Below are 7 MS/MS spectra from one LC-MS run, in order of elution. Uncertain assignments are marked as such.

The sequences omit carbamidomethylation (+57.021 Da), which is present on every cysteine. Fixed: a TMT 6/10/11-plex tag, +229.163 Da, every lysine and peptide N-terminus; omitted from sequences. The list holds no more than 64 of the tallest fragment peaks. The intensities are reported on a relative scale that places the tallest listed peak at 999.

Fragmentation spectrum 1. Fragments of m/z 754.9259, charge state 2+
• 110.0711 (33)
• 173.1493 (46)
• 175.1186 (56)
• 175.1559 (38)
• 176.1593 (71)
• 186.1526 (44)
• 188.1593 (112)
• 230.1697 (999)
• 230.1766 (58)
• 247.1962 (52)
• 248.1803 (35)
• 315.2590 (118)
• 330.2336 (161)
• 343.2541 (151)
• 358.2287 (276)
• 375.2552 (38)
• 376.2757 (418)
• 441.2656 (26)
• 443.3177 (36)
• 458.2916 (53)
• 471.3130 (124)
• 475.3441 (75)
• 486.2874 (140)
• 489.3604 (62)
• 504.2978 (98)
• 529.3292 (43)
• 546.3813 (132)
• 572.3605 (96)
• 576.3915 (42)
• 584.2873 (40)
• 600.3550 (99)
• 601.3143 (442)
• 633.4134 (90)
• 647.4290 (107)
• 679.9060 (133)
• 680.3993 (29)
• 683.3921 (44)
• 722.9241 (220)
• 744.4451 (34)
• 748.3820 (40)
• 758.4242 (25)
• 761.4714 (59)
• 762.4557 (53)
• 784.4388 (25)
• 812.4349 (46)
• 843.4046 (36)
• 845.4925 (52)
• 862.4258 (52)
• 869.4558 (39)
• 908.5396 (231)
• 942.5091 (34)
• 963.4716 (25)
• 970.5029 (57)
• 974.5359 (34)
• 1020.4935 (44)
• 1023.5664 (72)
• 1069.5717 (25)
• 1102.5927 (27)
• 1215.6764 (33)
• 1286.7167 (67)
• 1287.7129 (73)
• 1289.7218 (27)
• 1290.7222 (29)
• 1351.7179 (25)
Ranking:
* QQN(+0.98)FNTGIK, 99%
Mass error: -1.8 ppm
Explained intensity: 56%
Backbone bonds with an ion: 8 of 8
Identified fragments:
ion	m/z
y1 +K	376.2757
y2 +I	489.3604
y3 +G	546.3813
y4 +T	647.4290
y5 +N	761.4714
y6 +F	908.5396
y7 +N(+0.98)	1023.5664
b1 +Q	358.2287
b2 +Q	486.2874
b3 +N(+0.98)	601.3143
b4 +F	748.3820
b5 +N	862.4258
b6 +T	963.4716
b7 +G	1020.4935
y5-NH3	744.4451
b3-NH3	584.2873
a1	330.2336
a2	458.2916
tag ion	230.1697

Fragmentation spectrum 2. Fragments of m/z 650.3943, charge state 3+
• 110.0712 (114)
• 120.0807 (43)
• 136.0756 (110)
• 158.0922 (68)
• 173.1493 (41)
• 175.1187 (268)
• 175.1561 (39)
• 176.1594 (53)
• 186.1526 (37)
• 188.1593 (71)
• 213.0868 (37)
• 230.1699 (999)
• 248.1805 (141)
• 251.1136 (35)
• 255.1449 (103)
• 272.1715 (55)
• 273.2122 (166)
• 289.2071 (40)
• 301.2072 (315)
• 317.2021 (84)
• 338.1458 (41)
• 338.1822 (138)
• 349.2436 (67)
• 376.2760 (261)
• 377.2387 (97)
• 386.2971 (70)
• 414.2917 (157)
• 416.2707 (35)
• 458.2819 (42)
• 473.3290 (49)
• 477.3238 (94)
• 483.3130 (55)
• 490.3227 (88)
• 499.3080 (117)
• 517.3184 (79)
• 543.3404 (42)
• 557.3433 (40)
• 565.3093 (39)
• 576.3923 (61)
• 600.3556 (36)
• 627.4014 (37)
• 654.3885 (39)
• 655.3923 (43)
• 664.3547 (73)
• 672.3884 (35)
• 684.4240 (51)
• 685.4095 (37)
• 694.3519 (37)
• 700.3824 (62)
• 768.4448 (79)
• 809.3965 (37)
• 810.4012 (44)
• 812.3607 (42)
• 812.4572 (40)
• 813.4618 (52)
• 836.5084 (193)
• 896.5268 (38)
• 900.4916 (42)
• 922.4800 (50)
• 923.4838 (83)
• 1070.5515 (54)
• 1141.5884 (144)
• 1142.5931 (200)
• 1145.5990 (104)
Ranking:
* ALS(-18.01)SEGKPYVTK, 70%
* ALSS(-18.01)EGKPYVTK, 15%
Identified fragments under the best match:
ion	m/z
y1 +K	376.2760
y2 +T	477.3238
y3 +V	576.3923
y5 +PY	836.5084
y10++	768.4448
b1 +A	301.2072
b2 +L	414.2917
b3 +S(-18.01)	483.3130
b7++	557.3433
a1	273.2122
a2	386.2971
immonium Y	136.0756
tag ion	230.1699

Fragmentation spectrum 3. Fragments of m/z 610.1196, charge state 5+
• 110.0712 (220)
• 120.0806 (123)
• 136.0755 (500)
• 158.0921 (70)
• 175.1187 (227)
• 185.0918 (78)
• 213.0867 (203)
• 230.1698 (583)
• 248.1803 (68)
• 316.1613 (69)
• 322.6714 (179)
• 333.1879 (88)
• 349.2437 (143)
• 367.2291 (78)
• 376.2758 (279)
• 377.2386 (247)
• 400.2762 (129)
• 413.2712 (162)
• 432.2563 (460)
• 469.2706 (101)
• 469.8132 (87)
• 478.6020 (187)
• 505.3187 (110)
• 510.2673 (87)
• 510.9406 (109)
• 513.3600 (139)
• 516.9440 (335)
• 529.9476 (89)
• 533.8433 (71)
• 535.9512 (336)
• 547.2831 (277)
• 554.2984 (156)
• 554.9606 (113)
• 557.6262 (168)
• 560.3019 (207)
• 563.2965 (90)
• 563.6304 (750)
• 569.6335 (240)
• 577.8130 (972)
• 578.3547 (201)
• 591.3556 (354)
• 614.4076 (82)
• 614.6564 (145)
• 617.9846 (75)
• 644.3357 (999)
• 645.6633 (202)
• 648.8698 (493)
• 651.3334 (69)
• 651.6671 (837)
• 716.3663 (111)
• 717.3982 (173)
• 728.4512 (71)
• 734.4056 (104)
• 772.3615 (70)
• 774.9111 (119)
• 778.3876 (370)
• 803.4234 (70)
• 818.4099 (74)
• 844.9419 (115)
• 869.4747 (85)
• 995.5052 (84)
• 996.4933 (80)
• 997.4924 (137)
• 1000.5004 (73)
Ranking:
* KTHIQDN(+0.98)HDGTYTVAYVPDVTGR, 99%
Mass error: +1.8 ppm
Explained intensity: 49%
Backbone bonds with an ion: 14 of 22
Identified fragments:
ion	m/z
y1 +R	175.1187
y3 +TG	333.1879
y4 +V	432.2563
y5 +D	547.2831
y6 +P	644.3357
y6++	322.6714
b3++ +KTH	413.2712
b4++ +I	469.8132
b5++ +Q	533.8433
b6++ +D	591.3556
b7++ +N(+0.98)	648.8698
b8++ +H	717.3982
b8+++	478.6020
b9++ +D	774.9111
b9+++	516.9440
b10++ +G	803.4234
b10+++	535.9512
b11+++ +T	569.6335
y1-NH3	158.0921
y3-NH3	316.1613
b11-H2O++	844.9419
internal PD-CO	185.0918
internal PD	213.0867
immonium H	110.0712
immonium Y	136.0755
tag ion	230.1698

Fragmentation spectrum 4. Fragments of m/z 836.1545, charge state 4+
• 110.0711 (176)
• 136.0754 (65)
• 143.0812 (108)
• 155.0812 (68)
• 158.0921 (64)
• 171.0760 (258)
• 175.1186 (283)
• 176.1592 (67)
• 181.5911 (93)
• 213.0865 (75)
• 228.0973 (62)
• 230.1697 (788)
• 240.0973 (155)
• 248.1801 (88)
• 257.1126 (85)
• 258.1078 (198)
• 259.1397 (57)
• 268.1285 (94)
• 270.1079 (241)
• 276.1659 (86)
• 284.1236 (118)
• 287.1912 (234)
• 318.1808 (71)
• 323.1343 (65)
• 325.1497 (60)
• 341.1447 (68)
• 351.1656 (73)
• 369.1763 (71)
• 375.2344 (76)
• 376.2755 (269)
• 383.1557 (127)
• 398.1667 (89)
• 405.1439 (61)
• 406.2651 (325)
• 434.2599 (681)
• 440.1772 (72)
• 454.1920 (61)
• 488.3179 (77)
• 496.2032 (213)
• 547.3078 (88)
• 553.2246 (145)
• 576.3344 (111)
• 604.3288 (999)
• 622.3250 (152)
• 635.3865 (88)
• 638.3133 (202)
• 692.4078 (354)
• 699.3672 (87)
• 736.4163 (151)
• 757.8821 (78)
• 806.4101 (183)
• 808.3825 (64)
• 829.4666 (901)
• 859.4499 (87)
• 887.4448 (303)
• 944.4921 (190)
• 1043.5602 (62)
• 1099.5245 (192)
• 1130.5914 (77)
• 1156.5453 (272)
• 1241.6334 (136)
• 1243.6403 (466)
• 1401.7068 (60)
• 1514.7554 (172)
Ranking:
* GFP(+15.99)GP(+15.99)P(+15.99)GPDGLP(+15.99)GSM(+15.99)GPP(+15.99)GTP(+15.99)SVDHGFLVTR, 70%
Identified fragments:
ion	m/z
y1 +R	175.1186
y2 +T	276.1659
y3 +V	375.2344
y4 +L	488.3179
y5 +F	635.3865
y6 +G	692.4078
y7 +H	829.4666
y8 +D	944.4921
y9 +V	1043.5602
y10 +S	1130.5914
y11 +P(+15.99)	1243.6403
y11++	622.3250
y13 +GT	1401.7068
y14 +P(+15.99)	1514.7554
y14++	757.8821
y15++ +P	806.4101
b1 +G	287.1912
b2 +F	434.2599
b3 +P(+15.99)	547.3078
b4 +G	604.3288
b7 +P(+15.99)P(+15.99)G	887.4448
b9 +PD	1099.5245
b10 +G	1156.5453
y1-NH3	158.0921
y2-NH3	259.1397
b5-H2O	699.3672
a2	406.2651
a4	576.3344
a7	859.4499
internal P(+15.99)G-CO	143.0812
internal GP	155.0812
internal P(+15.99)G	171.0760
internal PD	213.0865
internal P(+15.99)GS-H2O	240.0973
internal P(+15.99)GS	258.1078
internal P(+15.99)GP	268.1285
internal GPD	270.1079
internal P(+15.99)GP(+15.99)	284.1236
internal GFL	318.1808
internal GPP(+15.99)G	325.1497
internal GP(+15.99)P(+15.99)G	341.1447
internal PP(+15.99)GT	369.1763
internal P(+15.99)GPD	383.1557
internal P(+15.99)GSM(+15.99)	405.1439
internal P(+15.99)GPDG	440.1772
internal P(+15.99)GP(+15.99)P(+15.99)G	454.1920
internal P(+15.99)P(+15.99)GPD	496.2032
internal P(+15.99)P(+15.99)GPDG	553.2246
immonium H	110.0711
tag ion	230.1697

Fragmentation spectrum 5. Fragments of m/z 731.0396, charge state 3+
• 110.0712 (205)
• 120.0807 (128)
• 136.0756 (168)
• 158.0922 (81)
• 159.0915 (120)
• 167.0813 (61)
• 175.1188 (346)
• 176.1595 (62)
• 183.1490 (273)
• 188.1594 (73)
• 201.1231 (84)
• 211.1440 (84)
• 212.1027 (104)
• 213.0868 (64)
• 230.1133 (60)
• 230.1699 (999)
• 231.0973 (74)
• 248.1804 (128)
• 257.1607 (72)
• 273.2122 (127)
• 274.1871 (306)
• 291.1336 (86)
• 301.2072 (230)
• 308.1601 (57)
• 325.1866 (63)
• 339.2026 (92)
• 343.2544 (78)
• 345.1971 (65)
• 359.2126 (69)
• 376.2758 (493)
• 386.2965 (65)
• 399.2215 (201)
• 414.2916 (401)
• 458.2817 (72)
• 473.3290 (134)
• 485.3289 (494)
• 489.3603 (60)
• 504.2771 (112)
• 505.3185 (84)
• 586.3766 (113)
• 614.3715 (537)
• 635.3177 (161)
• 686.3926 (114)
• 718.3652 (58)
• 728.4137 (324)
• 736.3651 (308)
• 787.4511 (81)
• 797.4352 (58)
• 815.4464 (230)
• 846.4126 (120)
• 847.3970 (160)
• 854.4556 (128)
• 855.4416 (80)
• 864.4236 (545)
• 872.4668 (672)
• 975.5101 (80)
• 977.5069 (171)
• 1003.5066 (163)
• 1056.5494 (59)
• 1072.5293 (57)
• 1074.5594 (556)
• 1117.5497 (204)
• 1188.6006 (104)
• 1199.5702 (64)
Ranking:
* ALAENSGMNPIQTMTEVR, 99%
Mass error: -0.3 ppm
Explained intensity: 77%
Backbone bonds with an ion: 16 of 17
Cleavage: one end was not made by the enzyme
Identified fragments:
ion	m/z
y1 +R	175.1188
y2 +V	274.1871
y4 +TE	504.2771
y5 +M	635.3177
y6 +T	736.3651
y7 +Q	864.4236
y8 +I	977.5069
y9 +P	1074.5594
y10 +N	1188.6006
b1 +A	301.2072
b2 +L	414.2916
b3 +A	485.3289
b4 +E	614.3715
b5 +N	728.4137
b6 +S	815.4464
b7 +G	872.4668
b8 +M	1003.5066
b9 +N	1117.5497
y1-NH3	158.0922
y2-NH3	257.1607
y7-H2O	846.4126
y7-NH3	847.3970
y9-H2O	1056.5494
b6-H2O	797.4352
b7-H2O	854.4556
b7-NH3	855.4416
a1	273.2122
a2	386.2965
a4	586.3766
a6	787.4511
a8	975.5101
internal PI-CO	183.1490
internal PI	211.1440
internal NP	212.1027
internal TE-H2O	213.0868
internal QT	230.1133
internal TE	231.0973
internal NPI	325.1866
internal PIQ	339.2026
tag ion	230.1699

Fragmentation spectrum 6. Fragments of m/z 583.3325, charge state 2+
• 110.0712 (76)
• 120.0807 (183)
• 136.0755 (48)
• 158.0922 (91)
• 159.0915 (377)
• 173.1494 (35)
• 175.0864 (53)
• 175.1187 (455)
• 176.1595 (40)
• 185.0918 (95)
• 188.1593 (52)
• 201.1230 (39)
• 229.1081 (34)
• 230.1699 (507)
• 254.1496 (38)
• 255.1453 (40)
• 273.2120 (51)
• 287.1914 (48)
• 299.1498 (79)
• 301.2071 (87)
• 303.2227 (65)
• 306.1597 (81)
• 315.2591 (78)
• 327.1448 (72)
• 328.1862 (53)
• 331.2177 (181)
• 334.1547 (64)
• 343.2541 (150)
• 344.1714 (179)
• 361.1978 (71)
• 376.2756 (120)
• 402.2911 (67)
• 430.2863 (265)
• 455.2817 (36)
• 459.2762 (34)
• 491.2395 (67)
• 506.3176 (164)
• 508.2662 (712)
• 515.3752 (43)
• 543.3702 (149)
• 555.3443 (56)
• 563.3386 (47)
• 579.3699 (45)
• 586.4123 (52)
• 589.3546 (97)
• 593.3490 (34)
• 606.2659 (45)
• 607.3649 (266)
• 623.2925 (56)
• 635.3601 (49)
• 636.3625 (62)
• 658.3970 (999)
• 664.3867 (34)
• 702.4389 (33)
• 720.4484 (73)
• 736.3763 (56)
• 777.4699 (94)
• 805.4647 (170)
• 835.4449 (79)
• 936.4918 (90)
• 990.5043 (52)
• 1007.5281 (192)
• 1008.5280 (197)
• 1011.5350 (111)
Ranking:
* TVIDFWR, 50%
* TVLDFWR, 50%
Identified fragments under the best match:
ion	m/z
y1 +R	175.1187
y2 +W	361.1978
y3 +F	508.2662
y4 +D	623.2925
y5 +I	736.3763
y6 +V	835.4449
b1 +T	331.2177
b2 +V	430.2863
b3 +I	543.3702
b4 +D	658.3970
b5 +F	805.4647
y1-NH3	158.0922
y2-NH3	344.1714
y3-NH3	491.2395
y4-NH3	606.2659
a1	303.2227
a2	402.2911
a3	515.3752
a5	777.4699
internal FW-CO	306.1597
internal VID	328.1862
internal FW	334.1547
immonium F	120.0807
immonium W	159.0915
tag ion	230.1699

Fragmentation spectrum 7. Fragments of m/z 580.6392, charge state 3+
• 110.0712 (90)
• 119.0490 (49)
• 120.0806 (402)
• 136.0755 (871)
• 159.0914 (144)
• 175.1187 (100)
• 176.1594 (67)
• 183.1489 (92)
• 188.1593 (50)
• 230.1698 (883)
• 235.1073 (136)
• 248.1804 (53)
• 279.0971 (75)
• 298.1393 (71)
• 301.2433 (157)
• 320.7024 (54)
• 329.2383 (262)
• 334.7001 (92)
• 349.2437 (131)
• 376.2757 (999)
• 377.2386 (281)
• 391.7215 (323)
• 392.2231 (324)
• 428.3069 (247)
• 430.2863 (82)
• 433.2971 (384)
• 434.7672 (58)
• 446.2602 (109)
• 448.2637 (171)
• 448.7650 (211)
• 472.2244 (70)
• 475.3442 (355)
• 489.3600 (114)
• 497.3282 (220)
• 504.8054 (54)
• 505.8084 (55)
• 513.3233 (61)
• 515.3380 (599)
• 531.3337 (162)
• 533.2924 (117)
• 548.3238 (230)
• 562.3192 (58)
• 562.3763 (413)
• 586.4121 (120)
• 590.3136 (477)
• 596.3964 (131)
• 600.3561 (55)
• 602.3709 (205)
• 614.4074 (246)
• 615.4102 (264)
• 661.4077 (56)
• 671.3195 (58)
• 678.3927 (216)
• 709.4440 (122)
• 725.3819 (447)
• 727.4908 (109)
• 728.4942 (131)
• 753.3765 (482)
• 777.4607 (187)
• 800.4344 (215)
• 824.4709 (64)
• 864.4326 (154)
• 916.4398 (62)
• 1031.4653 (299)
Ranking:
* FS(-18.01)SGYYDFSVK, 65%
* FSS(-18.01)GYYDFSVK, 20%
Identified fragments under the best match:
ion	m/z
y1 +K	376.2757
y2 +V	475.3442
y3 +S	562.3763
y4 +F	709.4440
y5 +D	824.4709
b1 +F	377.2386
b2 +S(-18.01)	446.2602
b3 +S	533.2924
b4 +G	590.3136
b5 +Y	753.3765
b6 +Y	916.4398
b7 +D	1031.4653
a1	349.2437
a4	562.3192
a5	725.3819
immonium F	120.0806
immonium Y	136.0755
tag ion	230.1698

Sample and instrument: The biological material was derived from Sus scrofa domesticus. Proteins were digested with trypsin. Fragmentation by HCD; spectra measured on Orbitrap Fusion Lumos.